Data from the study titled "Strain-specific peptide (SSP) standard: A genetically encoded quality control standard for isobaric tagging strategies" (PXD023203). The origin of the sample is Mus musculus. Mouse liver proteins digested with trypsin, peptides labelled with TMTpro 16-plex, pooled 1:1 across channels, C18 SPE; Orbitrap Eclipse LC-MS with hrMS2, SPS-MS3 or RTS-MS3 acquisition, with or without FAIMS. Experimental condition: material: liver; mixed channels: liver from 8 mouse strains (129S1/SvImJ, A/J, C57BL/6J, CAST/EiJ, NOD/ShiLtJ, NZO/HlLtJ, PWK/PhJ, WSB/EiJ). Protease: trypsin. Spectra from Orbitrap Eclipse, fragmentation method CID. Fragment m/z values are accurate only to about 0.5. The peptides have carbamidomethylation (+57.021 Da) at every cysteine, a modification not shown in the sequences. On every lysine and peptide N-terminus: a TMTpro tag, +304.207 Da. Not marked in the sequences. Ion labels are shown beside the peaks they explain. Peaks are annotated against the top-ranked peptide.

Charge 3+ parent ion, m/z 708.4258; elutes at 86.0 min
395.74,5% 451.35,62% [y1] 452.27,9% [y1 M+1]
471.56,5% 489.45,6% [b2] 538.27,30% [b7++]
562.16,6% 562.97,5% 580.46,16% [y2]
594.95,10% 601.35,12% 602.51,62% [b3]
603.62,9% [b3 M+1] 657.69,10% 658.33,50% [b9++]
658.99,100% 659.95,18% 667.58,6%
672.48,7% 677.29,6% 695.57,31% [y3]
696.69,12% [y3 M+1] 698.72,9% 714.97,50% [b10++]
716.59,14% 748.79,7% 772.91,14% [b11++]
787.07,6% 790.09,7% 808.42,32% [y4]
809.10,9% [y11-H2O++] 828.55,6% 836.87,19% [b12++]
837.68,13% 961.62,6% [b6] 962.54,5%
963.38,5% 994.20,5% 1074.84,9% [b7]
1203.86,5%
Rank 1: AILPFDLQIIDEK (high)
Modified residues: only the fixed ones; Chemical formula: C87[13C]14H165N17[15N]4O27; Monoisotopic mass: 2122.2535 Da; Share of listed intensity explained: 61%; Bonds covered: 8 of 12; Source protein: Acyl-coenzyme A synthetase ACSM1, mitochondrial (Acsm1, Q91VA0); Position in protein: 388-400; Residues whose order the peaks leave open: A1-I2, P4-D6, Q8-I9